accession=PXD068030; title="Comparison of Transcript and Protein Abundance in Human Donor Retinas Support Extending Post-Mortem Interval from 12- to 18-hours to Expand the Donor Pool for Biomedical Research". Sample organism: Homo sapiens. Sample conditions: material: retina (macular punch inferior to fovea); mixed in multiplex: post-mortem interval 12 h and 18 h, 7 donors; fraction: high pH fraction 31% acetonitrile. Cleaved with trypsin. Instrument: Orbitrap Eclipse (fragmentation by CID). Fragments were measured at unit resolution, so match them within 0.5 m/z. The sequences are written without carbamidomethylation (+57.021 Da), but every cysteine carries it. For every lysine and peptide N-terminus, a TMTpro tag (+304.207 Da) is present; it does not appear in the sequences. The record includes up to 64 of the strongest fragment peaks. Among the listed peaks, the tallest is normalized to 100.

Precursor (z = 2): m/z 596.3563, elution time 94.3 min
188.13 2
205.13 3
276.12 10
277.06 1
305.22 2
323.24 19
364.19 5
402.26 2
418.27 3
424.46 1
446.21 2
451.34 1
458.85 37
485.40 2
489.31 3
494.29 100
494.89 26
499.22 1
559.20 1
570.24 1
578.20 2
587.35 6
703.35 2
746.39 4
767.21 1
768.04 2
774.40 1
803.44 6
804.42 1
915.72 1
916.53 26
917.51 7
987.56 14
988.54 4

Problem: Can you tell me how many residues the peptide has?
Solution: A total of 9 residues.

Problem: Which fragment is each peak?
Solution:
205.13 → y1 +W
276.12 → y2 +A
446.21 → y4 +GL
418.27 → b1 +I
489.31 → b2 +A
746.39 → b5 +SGL
803.44 → b6 +G
916.53 → b7 +L
987.56 → b8 +A
188.13 → y1-NH3
587.35 → parent-H2O(2+)
804.42 → b6 13C
917.51 → b7 13C
988.54 → b8 13C

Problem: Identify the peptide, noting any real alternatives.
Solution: IASGLGLAW (confident, 99%)

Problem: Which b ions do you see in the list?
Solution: b1, b2, b5, b6, b7 and b8.